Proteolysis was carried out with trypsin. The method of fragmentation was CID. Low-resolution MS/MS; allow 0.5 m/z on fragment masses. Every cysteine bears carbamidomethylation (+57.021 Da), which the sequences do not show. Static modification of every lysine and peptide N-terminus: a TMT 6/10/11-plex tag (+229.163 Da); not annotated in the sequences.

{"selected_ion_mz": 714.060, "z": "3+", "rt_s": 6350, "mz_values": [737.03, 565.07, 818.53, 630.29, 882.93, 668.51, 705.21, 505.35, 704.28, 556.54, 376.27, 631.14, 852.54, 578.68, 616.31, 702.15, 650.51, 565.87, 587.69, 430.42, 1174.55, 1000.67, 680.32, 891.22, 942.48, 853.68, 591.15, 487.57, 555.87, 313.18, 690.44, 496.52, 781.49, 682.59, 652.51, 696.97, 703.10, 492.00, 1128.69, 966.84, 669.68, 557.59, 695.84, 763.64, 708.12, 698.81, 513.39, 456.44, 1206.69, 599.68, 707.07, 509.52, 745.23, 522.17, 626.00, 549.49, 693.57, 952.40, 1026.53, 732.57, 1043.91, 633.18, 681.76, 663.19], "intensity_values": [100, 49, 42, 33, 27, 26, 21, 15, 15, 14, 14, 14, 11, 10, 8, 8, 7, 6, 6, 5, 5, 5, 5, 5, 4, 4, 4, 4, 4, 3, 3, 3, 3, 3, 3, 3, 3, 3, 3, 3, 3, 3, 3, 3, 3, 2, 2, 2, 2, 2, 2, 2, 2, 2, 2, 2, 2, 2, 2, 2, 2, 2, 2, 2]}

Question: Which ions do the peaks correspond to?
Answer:
- 376.27: y1
- 430.42: b2
- 505.35: y2
- 578.68: b9-H2O^2
- 616.31: b10^2
- 668.51: y3
- 669.68: y3 13C
- 737.03: b12^2
- 781.49: y4
- 818.53: b13^2
- 882.93: b14^2
- 942.48: b7
- 1174.55: b9

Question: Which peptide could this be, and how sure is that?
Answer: TVPQSSITMGQLYEK
Chance of being right: 0.99

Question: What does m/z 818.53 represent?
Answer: m/z 818.53 is due to b13^2, that is, the first 13 residues (TVPQSSITMGQLY), charge 2+.